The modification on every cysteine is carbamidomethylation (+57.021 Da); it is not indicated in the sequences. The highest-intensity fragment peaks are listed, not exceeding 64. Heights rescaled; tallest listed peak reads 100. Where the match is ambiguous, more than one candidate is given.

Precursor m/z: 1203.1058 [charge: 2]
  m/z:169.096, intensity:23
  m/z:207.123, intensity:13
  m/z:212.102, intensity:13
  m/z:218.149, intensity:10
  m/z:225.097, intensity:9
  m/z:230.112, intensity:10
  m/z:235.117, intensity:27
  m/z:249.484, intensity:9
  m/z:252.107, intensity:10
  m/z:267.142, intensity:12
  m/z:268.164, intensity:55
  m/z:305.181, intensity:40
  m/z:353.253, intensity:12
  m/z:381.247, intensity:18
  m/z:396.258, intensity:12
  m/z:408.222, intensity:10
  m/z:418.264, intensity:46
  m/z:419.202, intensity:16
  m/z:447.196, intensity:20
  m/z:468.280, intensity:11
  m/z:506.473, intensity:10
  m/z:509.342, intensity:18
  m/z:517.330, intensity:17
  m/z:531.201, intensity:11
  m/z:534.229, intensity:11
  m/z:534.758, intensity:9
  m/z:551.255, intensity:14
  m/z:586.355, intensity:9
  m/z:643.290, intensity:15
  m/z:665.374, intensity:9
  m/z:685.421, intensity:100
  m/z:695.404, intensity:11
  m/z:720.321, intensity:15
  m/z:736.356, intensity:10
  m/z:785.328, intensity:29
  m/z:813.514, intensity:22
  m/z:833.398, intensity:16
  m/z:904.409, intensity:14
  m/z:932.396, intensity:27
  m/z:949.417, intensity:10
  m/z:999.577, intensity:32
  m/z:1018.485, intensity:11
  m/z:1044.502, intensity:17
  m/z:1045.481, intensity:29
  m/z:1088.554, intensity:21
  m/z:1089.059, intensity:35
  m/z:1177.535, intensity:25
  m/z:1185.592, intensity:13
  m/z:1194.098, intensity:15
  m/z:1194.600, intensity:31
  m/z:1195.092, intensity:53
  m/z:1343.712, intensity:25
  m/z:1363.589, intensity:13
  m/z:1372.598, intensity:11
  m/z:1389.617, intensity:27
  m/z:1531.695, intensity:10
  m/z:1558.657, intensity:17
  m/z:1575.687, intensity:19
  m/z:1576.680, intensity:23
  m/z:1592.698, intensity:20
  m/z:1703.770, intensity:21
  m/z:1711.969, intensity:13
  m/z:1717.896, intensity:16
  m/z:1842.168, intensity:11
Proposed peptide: QTPHSHNFITQDGEKPAVISAK
Match confidence: 0.99
PTMs: none | Calculated mass: 2404.2135 Da | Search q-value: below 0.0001 | Species: Flavobacterium johnsoniae | Order not shown by the fragments: Q1-T2, P3-S5, N7-F8, T10-D12, G13-E14, P16-A17, A21-K22
Matched peaks: 218.149 -> y2 | 305.181 -> y3 | 418.264 -> y4 | 517.330 -> y5 | 685.421 -> y7 | 813.514 -> y8 | 999.577 -> y10 | 1343.712 -> y13 | 1717.896 -> y16 | 1088.554 -> y20++ | 230.112 -> b2 | 551.255 -> b5 | 949.417 -> b8 | 1592.698 -> b14 | 212.102 -> b2-H2O | 447.196 -> b4-NH3 | 534.229 -> b5-NH3 | 785.328 -> b7-NH3 | 932.396 -> b8-NH3 | 1044.502 -> b9-H2O | 1045.481 -> b9-NH3 | 1389.617 -> b12-NH3 | 1575.687 -> b14-NH3 | 1703.770 -> b15-NH3 | 1194.098 -> precursor-H2O++ | 1194.600 -> precursor-NH3++ | 169.096 -> internal-PA | 207.123 -> internal-PH-CO | 225.097 -> internal-HS | 235.117 -> internal-PH | 252.107 -> internal-HN | 268.164 -> internal-PAV | 381.247 -> internal-PAVI | 396.258 -> internal-KPAV | 468.280 -> internal-PAVIS | 720.321 -> internal-PHSHNF | 1089.059 -> y20++ 13C | 1195.092 -> precursor-NH3++ 13C | 1576.680 -> b14-NH3 13C

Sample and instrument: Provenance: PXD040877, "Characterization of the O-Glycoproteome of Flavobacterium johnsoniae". The sample material stems from Flavobacterium johnsoniae UW101. Sample conditions: strain: UW101; material: soluble fraction; extract: SDS-PAGE gel bands, trypsin digest. Proteins were cut into peptides with trypsin. The spectra were recorded on Orbitrap Fusion Lumos.